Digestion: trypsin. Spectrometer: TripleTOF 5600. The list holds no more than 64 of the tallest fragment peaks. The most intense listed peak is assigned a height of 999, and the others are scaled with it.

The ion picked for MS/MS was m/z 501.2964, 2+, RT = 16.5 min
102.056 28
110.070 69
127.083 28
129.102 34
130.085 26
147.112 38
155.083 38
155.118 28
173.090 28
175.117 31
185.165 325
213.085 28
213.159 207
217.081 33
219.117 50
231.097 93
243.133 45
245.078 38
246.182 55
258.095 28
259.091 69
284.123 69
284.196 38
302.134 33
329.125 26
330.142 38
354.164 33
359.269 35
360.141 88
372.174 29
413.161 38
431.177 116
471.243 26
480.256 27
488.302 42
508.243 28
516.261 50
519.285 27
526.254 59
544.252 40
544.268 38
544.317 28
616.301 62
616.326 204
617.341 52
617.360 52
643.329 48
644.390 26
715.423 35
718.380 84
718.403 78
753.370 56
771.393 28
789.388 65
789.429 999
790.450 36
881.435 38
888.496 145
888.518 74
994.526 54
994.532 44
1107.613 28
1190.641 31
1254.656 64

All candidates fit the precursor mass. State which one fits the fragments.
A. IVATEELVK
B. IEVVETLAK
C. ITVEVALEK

A; IVATEELVK.

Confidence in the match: confident
Peak labels:
ion	m/z
y1	147.112
y2	246.182
y3	359.269
y4	488.302
y5	617.360
y6	718.403
y7	789.429
y8	888.496
b2	213.159
b3	284.196
b6	643.329
y1-H2O	129.102
y1-NH3	130.085
a2	185.165
internal AT-H2O	155.083
internal AT	173.090
internal TE-H2O	213.085
internal TE	231.097
internal EL	243.133
internal EE	259.091
internal ATE-H2O	284.123
internal ATE	302.134
internal EEL-H2O	354.164
internal TEE	360.141
internal EEL	372.174
internal ATEE	431.177
internal EELV	471.243
immonium E	102.056